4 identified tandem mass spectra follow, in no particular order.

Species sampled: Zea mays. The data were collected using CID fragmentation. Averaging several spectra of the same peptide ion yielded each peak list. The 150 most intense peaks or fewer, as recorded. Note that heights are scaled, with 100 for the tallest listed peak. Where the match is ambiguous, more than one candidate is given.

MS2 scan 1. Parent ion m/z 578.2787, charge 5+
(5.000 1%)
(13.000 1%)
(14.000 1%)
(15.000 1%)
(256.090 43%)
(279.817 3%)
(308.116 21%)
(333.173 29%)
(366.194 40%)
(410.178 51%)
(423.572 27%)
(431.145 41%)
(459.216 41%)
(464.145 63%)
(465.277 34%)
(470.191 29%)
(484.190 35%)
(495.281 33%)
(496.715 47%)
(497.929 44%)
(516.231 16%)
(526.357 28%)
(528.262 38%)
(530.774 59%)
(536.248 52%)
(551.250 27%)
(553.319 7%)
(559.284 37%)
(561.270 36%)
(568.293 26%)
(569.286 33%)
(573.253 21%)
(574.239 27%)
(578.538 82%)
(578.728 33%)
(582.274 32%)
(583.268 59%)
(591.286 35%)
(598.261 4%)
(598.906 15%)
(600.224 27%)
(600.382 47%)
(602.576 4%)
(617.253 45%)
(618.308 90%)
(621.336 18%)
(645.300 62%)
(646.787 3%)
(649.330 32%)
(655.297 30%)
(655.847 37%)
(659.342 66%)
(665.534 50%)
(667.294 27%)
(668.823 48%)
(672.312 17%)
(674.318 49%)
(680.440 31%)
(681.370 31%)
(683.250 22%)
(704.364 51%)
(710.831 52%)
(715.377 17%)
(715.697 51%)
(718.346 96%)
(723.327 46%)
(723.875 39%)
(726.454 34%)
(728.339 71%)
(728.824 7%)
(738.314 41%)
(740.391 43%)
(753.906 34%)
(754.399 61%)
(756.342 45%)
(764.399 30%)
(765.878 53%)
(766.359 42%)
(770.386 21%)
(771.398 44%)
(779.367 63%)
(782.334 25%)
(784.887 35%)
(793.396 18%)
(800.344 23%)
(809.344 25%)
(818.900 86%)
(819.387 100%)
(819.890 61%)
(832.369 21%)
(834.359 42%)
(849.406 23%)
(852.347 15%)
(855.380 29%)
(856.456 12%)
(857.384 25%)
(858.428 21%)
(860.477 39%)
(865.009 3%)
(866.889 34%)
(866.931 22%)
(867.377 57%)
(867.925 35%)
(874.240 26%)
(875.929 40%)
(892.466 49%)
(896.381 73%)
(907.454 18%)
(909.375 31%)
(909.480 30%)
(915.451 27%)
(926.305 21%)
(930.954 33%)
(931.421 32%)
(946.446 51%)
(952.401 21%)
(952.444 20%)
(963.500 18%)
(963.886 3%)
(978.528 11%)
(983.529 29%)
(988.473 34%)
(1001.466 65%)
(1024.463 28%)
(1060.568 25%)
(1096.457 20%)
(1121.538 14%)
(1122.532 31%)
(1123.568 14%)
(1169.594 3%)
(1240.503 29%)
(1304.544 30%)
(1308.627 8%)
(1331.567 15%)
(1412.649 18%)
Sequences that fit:
#1 ADAVDFYNLELSNTNVVDHTTHHFK - 0.90
Monoisotopic mass: 2886.3573 Da; Explained intensity: 12%
Assignments: 551.25 (y(4)-NH3), 561.27 (y(9)^2), 568.29 (y(4)), 718.35 (y(12)^2), 766.36 (y(13)-H2O^2), 770.39 (y(6)), 782.33 (b(7)), 818.90 (y(14)^2), 866.93 (y(15)-NH3^2), 896.38 (b(8)), 907.45 (y(7)), 930.95 (y(16)-H2O^2), 931.42 (y(16)-NH3^2), 1121.54 (y(9))

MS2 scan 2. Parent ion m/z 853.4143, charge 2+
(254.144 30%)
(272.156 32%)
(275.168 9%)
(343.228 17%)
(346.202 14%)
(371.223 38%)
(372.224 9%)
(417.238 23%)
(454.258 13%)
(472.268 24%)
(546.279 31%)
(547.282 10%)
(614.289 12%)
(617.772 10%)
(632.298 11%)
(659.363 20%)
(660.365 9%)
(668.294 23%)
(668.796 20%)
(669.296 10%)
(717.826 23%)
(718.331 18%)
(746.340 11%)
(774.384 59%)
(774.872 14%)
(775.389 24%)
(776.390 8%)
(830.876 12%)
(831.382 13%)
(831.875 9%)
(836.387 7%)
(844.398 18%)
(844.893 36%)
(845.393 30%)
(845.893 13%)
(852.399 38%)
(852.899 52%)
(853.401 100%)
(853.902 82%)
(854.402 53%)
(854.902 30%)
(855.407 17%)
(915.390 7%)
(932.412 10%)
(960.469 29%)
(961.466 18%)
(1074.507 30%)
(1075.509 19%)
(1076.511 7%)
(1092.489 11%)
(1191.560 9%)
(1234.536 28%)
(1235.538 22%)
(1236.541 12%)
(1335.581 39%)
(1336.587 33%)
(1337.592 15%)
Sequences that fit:
#1 ASLVTC(+57.02)NWDIEAAQK - 0.99
Monoisotopic mass: 1704.8141 Da; Explained intensity: 86%
Assignments: 254.14 (b(3)-H2O), 272.16 (b(3)), 275.17 (y(2)), 343.23 (a(4)), 346.20 (y(3)), 371.22 (b(4)), 372.22 (b(4) iso1), 417.24 (y(4)), 454.26 (b(5)-H2O), 472.27 (b(5)), 546.28 (y(5)), 547.28 (y(5) iso1), 614.29 (b(6)-H2O), 617.77 (y(10)^2), 632.30 (b(6)), 659.36 (y(6)), 660.37 (y(6) iso1), 668.29 (y(11)^2), 668.80 (y(11)^2 iso1), 669.30 (y(11)^2 iso2), 717.83 (y(12)^2), 718.33 (y(12)^2 iso1), 746.34 (b(7)), 774.38 (y(7)), 775.39 (y(7) iso1), 776.39 (y(7) iso2), 844.40 (p-H2O^2), 844.89 (p-NH3^2), 845.39 (p-NH3^2 iso1), 845.89 (p-NH3^2 iso2), 853.40 (p^2), 853.90 (p^2 iso1), 854.40 (p^2 iso2), 854.90 (p^2 iso3), 915.39 (b(8)-NH3), 932.41 (b(8)), 960.47 (y(8)), 961.47 (y(8) iso1), 1074.51 (y(9)), 1075.51 (y(9) iso1), 1076.51 (y(9) iso2), 1234.54 (y(10)), 1235.54 (y(10) iso1), 1236.54 (y(10) iso2), 1335.58 (y(11)), 1336.59 (y(11) iso1), 1337.59 (y(11) iso2)

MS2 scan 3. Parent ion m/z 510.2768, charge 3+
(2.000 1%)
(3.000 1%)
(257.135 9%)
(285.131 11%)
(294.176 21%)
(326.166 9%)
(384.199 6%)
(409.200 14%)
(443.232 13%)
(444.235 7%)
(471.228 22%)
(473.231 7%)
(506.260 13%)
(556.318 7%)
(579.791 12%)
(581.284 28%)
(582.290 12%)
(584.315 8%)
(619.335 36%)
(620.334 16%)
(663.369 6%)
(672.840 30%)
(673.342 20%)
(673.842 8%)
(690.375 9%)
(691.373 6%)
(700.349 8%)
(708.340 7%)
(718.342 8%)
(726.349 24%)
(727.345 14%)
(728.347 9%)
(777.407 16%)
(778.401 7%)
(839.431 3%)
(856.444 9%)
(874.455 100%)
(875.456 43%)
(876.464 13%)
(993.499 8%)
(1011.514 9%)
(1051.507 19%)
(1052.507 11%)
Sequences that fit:
#1 ALSVFHPSAPIDFK - 0.99
Monoisotopic mass: 1527.8086 Da; Explained intensity: 78%
Assignments: 257.14 (int. FH-CO), 285.13 (int. FH), 294.18 (y(2)), 326.17 (int. PID), 384.20 (int. VFH), 409.20 (y(3)), 471.23 (int. SVFH), 473.23 (int. PIDF), 506.26 (y(9)^2), 579.79 (y(10)^2), 581.28 (int. PSAPID), 582.29 (int. PSAPID iso1), 619.34 (y(5)), 620.33 (y(5) iso1), 672.84 (y(12)^2), 673.34 (y(12)^2 iso1), 673.84 (y(12)^2 iso2), 690.38 (y(6)), 691.37 (y(6) iso1), 777.41 (y(7)), 778.40 (y(7) iso1), 839.43 (b(8)), 856.44 (y(8)-H2O), 874.46 (y(8)), 875.46 (y(8) iso1), 876.46 (y(8) iso2), 993.50 (y(9)-H2O), 1011.51 (y(9))

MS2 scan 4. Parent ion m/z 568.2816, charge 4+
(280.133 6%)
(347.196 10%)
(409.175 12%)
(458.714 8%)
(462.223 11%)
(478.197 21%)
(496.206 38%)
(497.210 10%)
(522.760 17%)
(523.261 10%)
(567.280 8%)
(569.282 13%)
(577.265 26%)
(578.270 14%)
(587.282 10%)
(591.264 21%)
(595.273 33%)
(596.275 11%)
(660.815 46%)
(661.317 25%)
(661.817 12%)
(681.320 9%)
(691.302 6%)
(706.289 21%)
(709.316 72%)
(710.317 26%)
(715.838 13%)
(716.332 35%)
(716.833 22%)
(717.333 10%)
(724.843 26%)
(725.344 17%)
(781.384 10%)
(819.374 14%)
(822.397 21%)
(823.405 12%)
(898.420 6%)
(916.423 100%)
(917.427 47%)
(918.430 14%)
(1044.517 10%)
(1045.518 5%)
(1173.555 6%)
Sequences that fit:
#1 AHAESVNLQFEKPLDEDTAR - 0.99
Monoisotopic mass: 2269.0975 Da; Explained intensity: 98%
Assignments: 280.13 (b(3)), 347.20 (y(3)), 409.18 (b(4)), 458.71 (y(8)^2), 462.22 (y(4)), 478.20 (b(5)-H2O), 496.21 (b(5)), 497.21 (b(5) iso1), 522.76 (y(9)^2), 523.26 (y(9)^2 iso1), 567.28 (a(6)), 577.27 (b(6)-H2O), 578.27 (b(6)-H2O iso1), 587.28 (y(10)^2), 591.26 (y(5)), 595.27 (b(6)), 596.28 (b(6) iso1), 660.82 (y(11)^2), 661.32 (y(11)^2 iso1), 661.82 (y(11)^2 iso2), 681.32 (a(7)), 691.30 (b(7)-H2O), 706.29 (y(6)), 709.32 (b(7)), 710.32 (b(7) iso1), 715.84 (y(12)-H2O^2), 716.33 (y(12)-NH3^2), 716.83 (y(12)-NH3^2 iso1), 717.33 (y(12)-NH3^2 iso2), 724.84 (y(12)^2), 725.34 (y(12)^2 iso1), 781.38 (y(13)^2), 819.37 (y(7)), 822.40 (b(8)), 823.41 (b(8) iso1), 898.42 (y(8)-H2O), 916.42 (y(8)), 917.43 (y(8) iso1), 918.43 (y(8) iso2), 1044.52 (y(9)), 1045.52 (y(9) iso1), 1173.56 (y(10))